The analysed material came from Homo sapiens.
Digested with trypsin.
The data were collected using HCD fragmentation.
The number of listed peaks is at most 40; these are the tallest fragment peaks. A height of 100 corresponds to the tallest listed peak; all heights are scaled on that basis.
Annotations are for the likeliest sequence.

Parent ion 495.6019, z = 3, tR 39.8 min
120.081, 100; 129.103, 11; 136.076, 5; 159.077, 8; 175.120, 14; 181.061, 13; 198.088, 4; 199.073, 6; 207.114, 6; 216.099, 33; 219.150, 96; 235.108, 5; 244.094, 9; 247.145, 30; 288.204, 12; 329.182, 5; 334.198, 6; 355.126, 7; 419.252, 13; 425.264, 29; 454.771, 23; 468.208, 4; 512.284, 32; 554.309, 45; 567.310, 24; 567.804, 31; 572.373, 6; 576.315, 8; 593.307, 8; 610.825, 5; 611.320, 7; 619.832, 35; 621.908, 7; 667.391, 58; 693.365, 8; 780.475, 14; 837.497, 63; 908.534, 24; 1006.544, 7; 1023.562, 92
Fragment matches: y1+ = 175.12, y2+ = 288.20, y3+ = 425.26, y4+ = 554.31, y5+ = 667.39, y5++ = 334.20, y6+ = 780.48, y7+ = 837.50, y7++ = 419.25, y8+ = 908.53, y8++ = 454.77, y9+ = 1023.56, y9++ = 512.28, y10++ = 576.32, y11++ = 619.83, y12++ = 693.37, b2+ = 247.15, y9-NH3+ = 1006.54, y10-H2O++ = 567.31, y10-NH3++ = 567.80, y11-H2O++ = 610.83, y11-NH3++ = 611.32, a2+ = 219.15, SQ-H2O internal = 198.09, FS-CO internal = 207.11, SQ internal = 216.10, FS internal = 235.11, QN[Deamidated] internal = 244.09, imm. F = 120.08
Candidate peptides: {"VFSQN[Deamidated]AGLLEHLR": "99%"}
Modified residues: deamidation on N5 | Calculated monoisotopic mass: 1483.7783 Da | Precursor error: +3.7 ppm | Protein: Zinc finger and SCAN domain-containing protein 26 (ZSCAN26, Q16670) | Organism: Homo sapiens